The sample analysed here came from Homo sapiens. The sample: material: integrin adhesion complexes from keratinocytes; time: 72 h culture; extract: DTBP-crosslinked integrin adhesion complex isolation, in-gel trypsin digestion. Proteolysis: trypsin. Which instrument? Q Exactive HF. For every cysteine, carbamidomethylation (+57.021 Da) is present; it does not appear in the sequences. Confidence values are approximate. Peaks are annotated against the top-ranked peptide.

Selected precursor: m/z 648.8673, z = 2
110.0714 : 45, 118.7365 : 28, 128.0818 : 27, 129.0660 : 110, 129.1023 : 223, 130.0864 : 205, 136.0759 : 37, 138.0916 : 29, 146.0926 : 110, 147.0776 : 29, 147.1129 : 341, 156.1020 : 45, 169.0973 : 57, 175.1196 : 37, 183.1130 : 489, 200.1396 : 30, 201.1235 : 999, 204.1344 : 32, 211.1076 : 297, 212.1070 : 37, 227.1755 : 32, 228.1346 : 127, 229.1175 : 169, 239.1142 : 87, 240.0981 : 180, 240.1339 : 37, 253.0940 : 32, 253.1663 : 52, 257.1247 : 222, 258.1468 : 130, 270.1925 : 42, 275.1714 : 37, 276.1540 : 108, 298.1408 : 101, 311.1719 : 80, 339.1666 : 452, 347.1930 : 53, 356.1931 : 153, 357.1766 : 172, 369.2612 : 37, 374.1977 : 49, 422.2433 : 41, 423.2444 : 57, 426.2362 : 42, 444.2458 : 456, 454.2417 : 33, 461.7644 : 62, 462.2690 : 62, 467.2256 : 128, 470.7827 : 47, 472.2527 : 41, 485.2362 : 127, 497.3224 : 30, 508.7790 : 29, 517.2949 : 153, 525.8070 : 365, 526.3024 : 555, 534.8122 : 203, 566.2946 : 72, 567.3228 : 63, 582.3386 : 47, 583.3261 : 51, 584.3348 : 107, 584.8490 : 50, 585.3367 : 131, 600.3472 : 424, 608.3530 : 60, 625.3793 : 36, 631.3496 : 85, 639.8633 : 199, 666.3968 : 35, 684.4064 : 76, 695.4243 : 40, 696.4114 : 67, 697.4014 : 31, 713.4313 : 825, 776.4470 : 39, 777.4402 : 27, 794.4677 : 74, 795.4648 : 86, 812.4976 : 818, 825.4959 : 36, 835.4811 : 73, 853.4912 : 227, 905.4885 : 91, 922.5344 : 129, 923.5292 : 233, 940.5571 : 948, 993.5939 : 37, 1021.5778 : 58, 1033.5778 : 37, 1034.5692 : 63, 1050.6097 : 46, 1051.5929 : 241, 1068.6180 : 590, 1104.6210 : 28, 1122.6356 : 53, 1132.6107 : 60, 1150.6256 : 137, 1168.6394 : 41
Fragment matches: y_1 +K at 147.1129, y_2 +E at 276.1540, y_3 +A at 347.1930, y_4 +P at 444.2458, y_5 +R at 600.3472, y_6 +L at 713.4313, y_7 +V at 812.4976, y_8 +Q at 940.5571, y_8²⁺ at 470.7827, y_9 +Q at 1068.6180, y_9²⁺ at 534.8122, b_2 +EV at 229.1175, b_3 +Q at 357.1766, b_4 +Q at 485.2362, b_7 +VLR at 853.4912, b_9 +PA at 1021.5778, b_10 +E at 1150.6256, y_1-H2O at 129.1023, y_1-NH3 at 130.0864, y_2-H2O at 258.1468, y_4-H2O at 426.2362, y_5-H2O at 582.3386, y_5-NH3 at 583.3261, y_6-H2O at 695.4243, y_6-NH3 at 696.4114, y_8-NH3 at 923.5292, y_8-NH3²⁺ at 462.2690, y_9-H2O at 1050.6097, y_9-NH3 at 1051.5929, y_9-H2O²⁺ at 525.8070, y_9-NH3²⁺ at 526.3024, b_2-H2O at 211.1076, b_3-H2O at 339.1666, b_4-H2O at 467.2256, b_5-H2O at 566.2946, b_7-H2O at 835.4811, b_10-H2O at 1132.6107, a_2 at 201.1235, a_7 at 825.4959, p-H2O²⁺ at 639.8633, int. PA at 169.0973, int. VQ-CO at 200.1396, int. VQ at 228.1346, int. QQ at 257.1247, int. LR at 270.1925, int. PAE at 298.1408, int. VQQ at 356.1931, int. VLR at 369.2612, int. RPAE at 454.2417, int. QVLR at 497.3224
Rank 1: EVQQVLRPAEK
Confidence: 99%
Modified residues: none; Molecular formula: C56H97N17O18; Calculated mass: 1295.7197 Da; Precursor error: +0.2 ppm; Intensity explained: 77%; Bond coverage: 9 of 10; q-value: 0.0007; Specificity: one end was not made by the enzyme